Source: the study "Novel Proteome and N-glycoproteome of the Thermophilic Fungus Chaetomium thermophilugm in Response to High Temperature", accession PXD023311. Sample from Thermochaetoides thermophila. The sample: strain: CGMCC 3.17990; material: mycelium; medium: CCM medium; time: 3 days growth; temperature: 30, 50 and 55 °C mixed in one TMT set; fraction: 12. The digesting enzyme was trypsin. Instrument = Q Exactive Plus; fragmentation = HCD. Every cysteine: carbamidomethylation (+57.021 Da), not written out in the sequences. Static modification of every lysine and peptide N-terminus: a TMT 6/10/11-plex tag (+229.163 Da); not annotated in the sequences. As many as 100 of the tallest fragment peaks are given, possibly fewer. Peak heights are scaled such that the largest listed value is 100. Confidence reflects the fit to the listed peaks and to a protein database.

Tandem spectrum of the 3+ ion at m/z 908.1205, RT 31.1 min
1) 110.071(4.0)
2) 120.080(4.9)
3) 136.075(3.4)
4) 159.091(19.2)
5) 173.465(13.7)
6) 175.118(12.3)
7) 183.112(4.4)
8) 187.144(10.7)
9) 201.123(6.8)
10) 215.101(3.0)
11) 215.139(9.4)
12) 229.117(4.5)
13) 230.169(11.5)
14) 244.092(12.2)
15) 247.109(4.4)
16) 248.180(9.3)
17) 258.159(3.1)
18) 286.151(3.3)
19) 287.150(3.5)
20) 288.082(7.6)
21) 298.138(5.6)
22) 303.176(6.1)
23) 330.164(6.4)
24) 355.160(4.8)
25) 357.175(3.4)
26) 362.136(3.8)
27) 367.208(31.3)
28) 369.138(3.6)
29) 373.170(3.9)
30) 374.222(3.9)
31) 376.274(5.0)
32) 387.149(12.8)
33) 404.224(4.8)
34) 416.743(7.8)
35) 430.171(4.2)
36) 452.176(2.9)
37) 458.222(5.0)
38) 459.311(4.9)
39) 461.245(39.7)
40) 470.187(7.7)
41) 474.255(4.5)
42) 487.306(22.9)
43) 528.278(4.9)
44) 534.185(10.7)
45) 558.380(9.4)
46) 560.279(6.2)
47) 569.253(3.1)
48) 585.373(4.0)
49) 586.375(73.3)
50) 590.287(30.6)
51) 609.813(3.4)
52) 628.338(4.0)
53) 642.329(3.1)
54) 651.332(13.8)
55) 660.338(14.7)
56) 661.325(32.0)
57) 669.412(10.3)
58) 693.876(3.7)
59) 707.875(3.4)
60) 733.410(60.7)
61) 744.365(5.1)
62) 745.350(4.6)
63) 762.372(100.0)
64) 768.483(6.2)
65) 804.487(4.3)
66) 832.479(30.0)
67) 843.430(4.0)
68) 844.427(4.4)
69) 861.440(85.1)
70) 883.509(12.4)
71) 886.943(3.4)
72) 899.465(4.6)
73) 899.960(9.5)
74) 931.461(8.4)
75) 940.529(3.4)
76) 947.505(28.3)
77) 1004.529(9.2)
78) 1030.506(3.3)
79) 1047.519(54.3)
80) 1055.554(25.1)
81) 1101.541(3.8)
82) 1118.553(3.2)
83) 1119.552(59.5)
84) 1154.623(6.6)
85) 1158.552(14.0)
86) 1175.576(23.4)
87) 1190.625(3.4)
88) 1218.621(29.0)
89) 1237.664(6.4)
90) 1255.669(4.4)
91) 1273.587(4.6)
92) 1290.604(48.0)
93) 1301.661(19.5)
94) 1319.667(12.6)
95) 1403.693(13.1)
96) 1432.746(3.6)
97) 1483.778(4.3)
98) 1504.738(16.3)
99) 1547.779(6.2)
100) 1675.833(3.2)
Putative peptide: GSLVM(+15.99)VDGDVTIDQWVTAEGTQR
Match probability: 0.99
Runners-up: none
Calculated monoisotopic mass: 2721.3483 Da
Precursor mass error: -3.1 ppm
Backbone bonds with an ion: 21 of 22
Protein: Single-stranded DNA-binding protein (CTHT_0025560, G0S604)
Residues: 92-114
Stretches of unproven order: G1-S2
Fragment ions:
y7 762.372
y8 861.440
b4 586.375
b5 733.410
b9 1119.552
y9 1047.519
y11 1290.604
y4 461.245
y6 661.325
y5 590.287
b6 832.479
b10 1218.621
b7 947.505
b9-CH4SO 1055.554
y10 1175.576
b3 487.306
b11-H2O 1301.661
immonium W 159.091
y13 1504.738
y10-NH3 1158.552
y12 1403.693
int. VDGD 387.149
b11 1319.667
b7-CH4SO 883.509
y1 175.118
int. DQ 244.092
intact tag 230.169
int. TI-CO 187.144
b5-CH4SO 669.412
int. TI 215.139
a4 558.380
b8 1004.529
int. DGD 288.082
int. SL 201.123
b10-CH4SO 1154.623
int. TID 330.164
b13 1547.779
b6-CH4SO 768.483
y2 303.176
y7-H2O 744.365
int. TIDQ 458.222
a3 459.311
y3 404.224
y11-NH3 1273.587
y7-NH3 745.350
int. ID 229.117
int. VM(+15.99) 247.109
b11-CH4SO 1255.669
int. SL-H2O 183.112
b13-CH4SO 1483.778
a6 804.487
int. DQW 430.171
y8-H2O 843.430
int. GDVT 373.170
b2 374.222
int. M(+15.99)VD 362.136
b9-H2O 1101.541
b12 1432.746
b8-CH4SO 940.529
a10 1190.625
int. IDQ 357.175
y2-NH3 286.151
b14 1675.833
int. VD 215.101